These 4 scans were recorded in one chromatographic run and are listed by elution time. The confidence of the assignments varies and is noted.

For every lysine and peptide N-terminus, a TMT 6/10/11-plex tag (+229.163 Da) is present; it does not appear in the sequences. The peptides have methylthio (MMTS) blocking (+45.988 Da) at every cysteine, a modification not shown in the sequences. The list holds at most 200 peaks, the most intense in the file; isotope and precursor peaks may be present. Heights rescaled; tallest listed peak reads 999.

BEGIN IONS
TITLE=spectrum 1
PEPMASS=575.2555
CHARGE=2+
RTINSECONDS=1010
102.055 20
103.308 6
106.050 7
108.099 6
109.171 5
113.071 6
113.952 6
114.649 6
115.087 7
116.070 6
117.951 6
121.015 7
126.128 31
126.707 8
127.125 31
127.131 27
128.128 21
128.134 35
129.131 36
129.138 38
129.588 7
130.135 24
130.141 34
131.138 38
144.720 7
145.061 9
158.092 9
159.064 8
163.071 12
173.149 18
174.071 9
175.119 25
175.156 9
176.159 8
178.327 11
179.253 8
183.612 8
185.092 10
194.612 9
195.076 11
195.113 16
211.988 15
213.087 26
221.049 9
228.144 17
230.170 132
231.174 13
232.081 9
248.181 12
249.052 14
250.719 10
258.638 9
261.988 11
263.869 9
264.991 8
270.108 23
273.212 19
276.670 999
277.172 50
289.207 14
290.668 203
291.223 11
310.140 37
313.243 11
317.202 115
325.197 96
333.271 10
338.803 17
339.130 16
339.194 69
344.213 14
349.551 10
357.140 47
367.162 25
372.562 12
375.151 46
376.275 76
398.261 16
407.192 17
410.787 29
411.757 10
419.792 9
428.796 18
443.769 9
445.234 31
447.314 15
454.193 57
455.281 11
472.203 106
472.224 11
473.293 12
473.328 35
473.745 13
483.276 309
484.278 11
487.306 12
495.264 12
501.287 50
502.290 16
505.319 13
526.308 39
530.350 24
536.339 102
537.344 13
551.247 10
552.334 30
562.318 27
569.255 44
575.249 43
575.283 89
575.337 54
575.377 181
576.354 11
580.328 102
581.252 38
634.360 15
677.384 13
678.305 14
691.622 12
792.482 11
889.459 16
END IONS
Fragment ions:
106.05 → y1
126.13 → reporter
127.13 → reporter
127.13 → reporter
128.13 → reporter
128.13 → reporter
129.13 → reporter
129.14 → reporter
130.14 → reporter
130.14 → reporter
131.14 → reporter
145.06 → y2-H2O
163.07 → y2
230.17 → whole tag
231.17 → whole tag 13C
270.11 → PDG internal
289.21 → a1
310.14 → PPD internal
317.20 → b1
357.14 → y4-H2O
367.16 → PPDG internal
375.15 → y4
407.19 → PPPD internal
454.19 → y5-H2O
472.20 → y5
483.28 → b3-H3PO4
484.28 → b3-H3PO4 13C
551.25 → y6-H2O
569.26 → y6
580.33 → b4-H3PO4
581.25 → b3
677.38 → b5-H3PO4
678.31 → b4
889.46 → b7-H3PO4
Sequences that fit:
#1 SPS(+79.97)PPPDGS 99%
Modifications: phosphorylation on S3 | Formula: C43[13C]4H74N10[15N]O20P | Theoretical neutral mass: 1148.4954 Da | Mass error: +0.9 ppm | Matched intensity: 34% | Protein's organism: Mus musculus

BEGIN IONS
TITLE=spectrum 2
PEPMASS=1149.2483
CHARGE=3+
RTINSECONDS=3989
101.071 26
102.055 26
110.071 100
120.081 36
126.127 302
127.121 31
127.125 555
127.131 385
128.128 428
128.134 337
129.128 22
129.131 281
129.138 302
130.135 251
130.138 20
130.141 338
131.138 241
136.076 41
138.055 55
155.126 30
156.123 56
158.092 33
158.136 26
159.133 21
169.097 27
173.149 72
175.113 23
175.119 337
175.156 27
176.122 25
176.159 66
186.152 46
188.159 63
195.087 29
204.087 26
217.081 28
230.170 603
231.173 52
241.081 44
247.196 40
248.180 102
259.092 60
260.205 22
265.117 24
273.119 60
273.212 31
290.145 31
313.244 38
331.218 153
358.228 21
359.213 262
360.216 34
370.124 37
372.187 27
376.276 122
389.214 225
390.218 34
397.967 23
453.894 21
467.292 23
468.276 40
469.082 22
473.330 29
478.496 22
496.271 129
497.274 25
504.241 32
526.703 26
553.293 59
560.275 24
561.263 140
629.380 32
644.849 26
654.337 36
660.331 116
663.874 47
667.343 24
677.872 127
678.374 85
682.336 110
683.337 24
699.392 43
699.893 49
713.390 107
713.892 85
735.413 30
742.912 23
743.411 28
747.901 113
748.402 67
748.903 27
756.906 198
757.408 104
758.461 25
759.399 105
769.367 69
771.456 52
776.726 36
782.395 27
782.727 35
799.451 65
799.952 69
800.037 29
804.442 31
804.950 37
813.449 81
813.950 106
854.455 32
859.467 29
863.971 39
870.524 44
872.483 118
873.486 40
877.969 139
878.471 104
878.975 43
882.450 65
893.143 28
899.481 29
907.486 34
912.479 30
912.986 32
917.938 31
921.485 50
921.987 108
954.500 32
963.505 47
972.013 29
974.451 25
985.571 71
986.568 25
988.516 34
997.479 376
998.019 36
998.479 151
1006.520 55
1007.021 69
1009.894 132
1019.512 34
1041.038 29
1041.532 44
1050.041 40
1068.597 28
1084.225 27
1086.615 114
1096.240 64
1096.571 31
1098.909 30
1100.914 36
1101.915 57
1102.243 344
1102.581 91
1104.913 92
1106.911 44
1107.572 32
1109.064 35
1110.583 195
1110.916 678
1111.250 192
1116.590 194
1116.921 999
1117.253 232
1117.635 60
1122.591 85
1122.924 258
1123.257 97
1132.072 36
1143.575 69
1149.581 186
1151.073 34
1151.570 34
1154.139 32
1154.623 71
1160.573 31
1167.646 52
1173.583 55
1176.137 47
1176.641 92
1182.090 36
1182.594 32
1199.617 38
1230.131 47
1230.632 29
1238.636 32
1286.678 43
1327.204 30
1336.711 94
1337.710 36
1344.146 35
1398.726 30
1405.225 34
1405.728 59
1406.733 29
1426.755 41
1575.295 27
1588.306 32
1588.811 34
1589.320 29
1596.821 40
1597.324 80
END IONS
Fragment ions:
102.06 → Imm-E
110.07 → Imm-H
126.13 → reporter
127.12 → reporter
127.13 → reporter
127.13 → reporter
128.13 → reporter
128.13 → reporter
129.13 → reporter
129.13 → reporter
129.14 → reporter
130.14 → reporter
130.14 → reporter
130.14 → reporter
131.14 → reporter
136.08 → Imm-Y
158.09 → y1-NH3
175.12 → y1
176.12 → y1 13C
230.17 → whole tag
231.17 → whole tag 13C
273.12 → y2-NH3
290.15 → y2
331.22 → a1
359.21 → b1
360.22 → b1 13C
372.19 → y3-NH3
389.21 → y3
390.22 → y3 13C
468.28 → a2
496.27 → b2
497.27 → b2 13C
553.29 → b3
560.28 → y5
654.34 → a4
677.87 → b8++
678.37 → b8++ 13C
682.34 → b4
683.34 → b4 13C
713.39 → b9++
713.89 → b9++ 13C
747.90 → b10-H2O++
748.40 → b10-H2O++ 13C
748.90 → b10-H2O++ 13C2
756.91 → b10++
757.41 → b10++ 13C
769.37 → b5
804.44 → b11-H2O++
804.95 → b11-H2O++ 13C
813.45 → b11++
813.95 → b11++ 13C
854.46 → a6
877.97 → b12++
878.47 → b12++ 13C
878.98 → b12++ 13C2
882.45 → b6
912.48 → b13-H2O++
912.99 → b13-H2O++ 13C
921.49 → b13++
921.99 → b13++ 13C
963.51 → b14-NH3++
972.01 → b14++
997.48 → b7
998.48 → b7 13C
1006.52 → b15-H3PO4++
1007.02 → b15-H3PO4++ 13C
1050.04 → b16-H3PO4++
1068.60 → y10-NH3
1182.09 → b18-H3PO4++
1182.59 → b18-H3PO4++ 13C
1238.64 → b19-H3PO4++
Sequences that fit:
#1 EHGESLDKASIESTS(+79.97)SYTLLVVGNVN(+0.98)R via the M+1 peak 75%
#2 EHGESLDKASIESTS(+79.97)SYTLLVVGNVNR via the M+2 peak 5%
#3 another sequence or form 20%
Protein's organism: Mus musculus

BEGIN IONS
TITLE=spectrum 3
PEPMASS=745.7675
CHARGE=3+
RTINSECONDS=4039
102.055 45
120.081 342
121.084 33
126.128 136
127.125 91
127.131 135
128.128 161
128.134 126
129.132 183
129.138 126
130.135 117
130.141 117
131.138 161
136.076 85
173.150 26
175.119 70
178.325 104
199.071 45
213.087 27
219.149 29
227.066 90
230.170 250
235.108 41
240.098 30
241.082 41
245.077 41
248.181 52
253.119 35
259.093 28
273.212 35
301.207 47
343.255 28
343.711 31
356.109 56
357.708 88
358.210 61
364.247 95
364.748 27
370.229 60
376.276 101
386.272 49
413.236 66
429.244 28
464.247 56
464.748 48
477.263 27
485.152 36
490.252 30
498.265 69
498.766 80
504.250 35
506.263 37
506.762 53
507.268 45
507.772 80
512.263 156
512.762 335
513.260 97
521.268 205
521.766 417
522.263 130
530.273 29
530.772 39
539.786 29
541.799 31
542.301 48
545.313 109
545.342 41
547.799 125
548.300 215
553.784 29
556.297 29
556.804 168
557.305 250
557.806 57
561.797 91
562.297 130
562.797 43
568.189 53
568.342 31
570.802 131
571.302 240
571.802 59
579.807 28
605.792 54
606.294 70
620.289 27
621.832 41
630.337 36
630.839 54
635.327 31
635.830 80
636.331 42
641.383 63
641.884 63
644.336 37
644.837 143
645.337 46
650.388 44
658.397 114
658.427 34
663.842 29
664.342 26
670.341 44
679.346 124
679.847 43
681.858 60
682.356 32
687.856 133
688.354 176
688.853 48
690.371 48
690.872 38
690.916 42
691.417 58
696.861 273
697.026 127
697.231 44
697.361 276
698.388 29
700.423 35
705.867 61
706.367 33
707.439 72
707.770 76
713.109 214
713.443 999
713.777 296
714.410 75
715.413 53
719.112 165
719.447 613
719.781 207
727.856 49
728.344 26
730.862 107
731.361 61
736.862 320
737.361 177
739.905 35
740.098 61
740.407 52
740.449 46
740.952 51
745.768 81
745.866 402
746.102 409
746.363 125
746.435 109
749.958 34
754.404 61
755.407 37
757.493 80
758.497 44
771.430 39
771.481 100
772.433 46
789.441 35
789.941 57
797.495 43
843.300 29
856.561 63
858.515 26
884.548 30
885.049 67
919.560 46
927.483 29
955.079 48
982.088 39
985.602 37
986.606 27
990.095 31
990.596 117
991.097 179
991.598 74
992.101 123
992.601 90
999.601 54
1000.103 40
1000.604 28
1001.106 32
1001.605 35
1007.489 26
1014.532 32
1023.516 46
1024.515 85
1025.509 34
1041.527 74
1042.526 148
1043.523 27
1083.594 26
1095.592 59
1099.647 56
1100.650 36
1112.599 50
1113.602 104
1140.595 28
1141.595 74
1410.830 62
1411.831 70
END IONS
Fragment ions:
102.06 → Imm-E
126.13 → reporter
127.13 → reporter
127.13 → reporter
128.13 → reporter
128.13 → reporter
129.13 → reporter
129.14 → reporter
130.14 → reporter
130.14 → reporter
131.14 → reporter
175.12 → y1
230.17 → whole tag
273.21 → a1
301.21 → b1
364.25 → b3-H3PO4++
364.75 → b3-H3PO4++ 13C
370.23 → b2-H3PO4
413.24 → b3++
429.24 → y4-NH3
545.34 → y5
641.38 → b8-H3PO4++
641.88 → b8-H3PO4++ 13C
658.43 → y6
681.86 → b8-NH3++
682.36 → b8-NH3++ 13C
690.37 → b8++
690.87 → b8++ 13C
690.92 → b9-H3PO4++
691.42 → b9-H3PO4++ 13C
713.11 → prec-H3PO4+++
739.91 → b9++
740.10 → prec-NH3+++
740.41 → b9++ 13C
740.45 → b10-H3PO4++
740.95 → b10-H3PO4++ 13C
745.77 → prec+++
757.49 → y7
758.50 → y7 13C
789.44 → b10++
789.94 → b10++ 13C
856.56 → y8
884.55 → y14++
985.60 → y9
986.61 → y9 13C
1099.65 → y10
1100.65 → y10 13C
1410.83 → y13
1411.83 → y13 13C
Sequences that fit:
#1 AS(+79.97)KPTLNEVVIVSAIR 90%
Modifications: phosphorylation on S2 | Formula: C91[13C]8H174N23[15N]2O30P | Theoretical neutral mass: 2234.2805 Da | Mass error: +0.1 ppm | Matched intensity: 21% | Protein's organism: Mus musculus

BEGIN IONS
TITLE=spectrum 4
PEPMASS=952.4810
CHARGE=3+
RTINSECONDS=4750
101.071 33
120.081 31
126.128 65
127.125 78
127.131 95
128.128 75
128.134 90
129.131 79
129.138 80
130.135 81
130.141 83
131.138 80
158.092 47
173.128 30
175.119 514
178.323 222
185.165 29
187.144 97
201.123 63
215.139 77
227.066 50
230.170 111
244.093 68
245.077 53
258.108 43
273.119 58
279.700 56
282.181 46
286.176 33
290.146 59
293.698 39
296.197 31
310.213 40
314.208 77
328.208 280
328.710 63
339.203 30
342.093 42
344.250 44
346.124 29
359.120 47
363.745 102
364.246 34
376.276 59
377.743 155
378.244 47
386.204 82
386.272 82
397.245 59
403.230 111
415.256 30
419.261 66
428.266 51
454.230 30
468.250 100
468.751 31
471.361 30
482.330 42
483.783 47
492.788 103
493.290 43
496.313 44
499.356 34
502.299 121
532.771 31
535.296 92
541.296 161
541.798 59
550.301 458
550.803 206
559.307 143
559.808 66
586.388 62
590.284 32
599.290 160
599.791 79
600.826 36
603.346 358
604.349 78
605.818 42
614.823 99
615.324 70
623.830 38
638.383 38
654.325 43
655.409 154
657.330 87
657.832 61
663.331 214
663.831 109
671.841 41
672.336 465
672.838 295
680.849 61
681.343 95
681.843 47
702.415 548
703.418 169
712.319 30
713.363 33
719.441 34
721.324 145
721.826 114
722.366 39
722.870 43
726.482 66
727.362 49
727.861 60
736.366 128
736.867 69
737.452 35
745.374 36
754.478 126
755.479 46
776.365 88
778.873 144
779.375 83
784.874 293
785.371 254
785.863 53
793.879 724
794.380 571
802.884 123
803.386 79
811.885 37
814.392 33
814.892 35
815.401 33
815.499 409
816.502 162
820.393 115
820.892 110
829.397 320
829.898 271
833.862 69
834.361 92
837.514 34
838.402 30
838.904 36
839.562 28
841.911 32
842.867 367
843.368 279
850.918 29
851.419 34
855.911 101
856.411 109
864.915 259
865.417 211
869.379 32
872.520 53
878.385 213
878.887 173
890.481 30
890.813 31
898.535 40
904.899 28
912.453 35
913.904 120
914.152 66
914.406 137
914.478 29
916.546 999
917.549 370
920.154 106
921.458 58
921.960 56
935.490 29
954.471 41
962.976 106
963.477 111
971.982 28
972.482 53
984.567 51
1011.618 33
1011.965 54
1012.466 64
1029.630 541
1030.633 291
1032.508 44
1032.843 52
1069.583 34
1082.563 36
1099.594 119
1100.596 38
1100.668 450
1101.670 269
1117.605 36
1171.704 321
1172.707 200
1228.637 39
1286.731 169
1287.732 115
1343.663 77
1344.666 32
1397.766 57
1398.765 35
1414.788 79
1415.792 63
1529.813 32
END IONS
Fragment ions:
101.07 → Imm-Q
126.13 → reporter
127.13 → reporter
127.13 → reporter
128.13 → reporter
128.13 → reporter
129.13 → reporter
129.14 → reporter
130.14 → reporter
130.14 → reporter
131.14 → reporter
158.09 → y1-NH3
173.13 → LS-CO internal
175.12 → y1
187.14 → LT-CO internal
201.12 → LS internal
215.14 → LT internal
227.07 → ED-H2O internal
230.17 → whole tag
244.09 → DQ internal
245.08 → ED internal
258.11 → DAA internal
273.12 → y2-NH3
286.18 → ALT internal
290.15 → y2
293.70 → b3++
296.20 → TIV-H2O internal
314.21 → TIV internal
328.21 → b4-H3PO4++
328.71 → b4-H3PO4++ 13C
346.12 → TED internal
359.12 → DQD internal
377.74 → b5-H3PO4++
378.24 → b5-H3PO4++ 13C
386.20 → y3-NH3
386.27 → b1
403.23 → y3
415.26 → TIVT internal
428.27 → b6-H3PO4++
468.25 → b6-H2O++
468.75 → b6-H2O++ 13C
471.36 → a2
482.33 → b2-NH3
492.79 → b7-H3PO4++
493.29 → b7-H3PO4++ 13C
499.36 → b2
502.30 → y4
532.77 → b7-H2O++
550.30 → b8-H3PO4++
550.80 → b8-H3PO4++ 13C
586.39 → b3
590.28 → b8-H2O++
599.29 → b8++
599.79 → b8++ 13C
603.35 → y5
604.35 → y5 13C
614.82 → b9-H3PO4++
615.32 → b9-H3PO4++ 13C
655.41 → b4-H3PO4
672.34 → b10-H3PO4++
672.84 → b10-H3PO4++ 13C
702.42 → y6
703.42 → y6 13C
712.32 → b10-H2O++
721.32 → b10++
721.83 → b10++ 13C
736.37 → b4-NH3
754.48 → b5-H3PO4
755.48 → b5-H3PO4 13C
793.88 → b12-H3PO4++
794.38 → b12-H3PO4++ 13C
815.50 → y7
816.50 → y7 13C
829.40 → b13-H3PO4++
829.90 → b13-H3PO4++ 13C
833.86 → b12-H2O++
834.36 → b12-NH3++
842.87 → b12++
843.37 → b12++ 13C
864.92 → b14-H3PO4++
865.42 → b14-H3PO4++ 13C
869.38 → b13-H2O++
878.39 → b13++
878.89 → b13++ 13C
898.54 → y8-H2O
904.90 → b14-H2O++
913.90 → b14++
914.41 → b14++ 13C
916.55 → y8
917.55 → y8 13C
921.46 → b15-H3PO4++
921.96 → b15-H3PO4++ 13C
935.49 → b6-H2O
971.98 → b16-H3PO4++
972.48 → b16-H3PO4++ 13C
984.57 → b7-H3PO4
1011.62 → y9-H2O
1011.97 → b16-H2O++
1012.47 → b16-H2O++ 13C
1029.63 → y9
1030.63 → y9 13C
1099.59 → b8-H3PO4
1100.60 → b8-H3PO4 13C
1100.67 → y10
1101.67 → y10 13C
1171.70 → y11
1172.71 → y11 13C
1228.64 → b9-H3PO4
1286.73 → y12
1287.73 → y12 13C
1343.66 → b10-H3PO4
1344.67 → b10-H3PO4 13C
1397.77 → y13-NH3
1398.77 → y13-NH3 13C
1414.79 → y13
1415.79 → y13 13C
1529.81 → y14
Sequences that fit:
#1 RLSS(+79.97)VTEDEDQDAALTIVTVLDR 95%
Modifications: phosphorylation on S4 | Formula: C114[13C]4H201N31[15N]O47P | Theoretical neutral mass: 2854.4164 Da | Mass error: +1.7 ppm | Matched intensity: 75% | Protein's organism: Mus musculus

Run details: Sample organism: Mus musculus. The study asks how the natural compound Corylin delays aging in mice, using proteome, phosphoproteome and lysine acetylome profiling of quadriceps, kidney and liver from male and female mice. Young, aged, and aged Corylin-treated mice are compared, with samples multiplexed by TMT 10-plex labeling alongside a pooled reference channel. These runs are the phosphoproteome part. The sample: strain: C57BL/6J; material: quadriceps muscle; extract: TiO2 phosphopeptide enrichment (acetyl-lysine flow-through); sex: male; mixed groups: young, aged, aged + Corylin, pooled reference. Enzymatic digestion was performed using trypsin. The measurements were made on Orbitrap Fusion Lumos.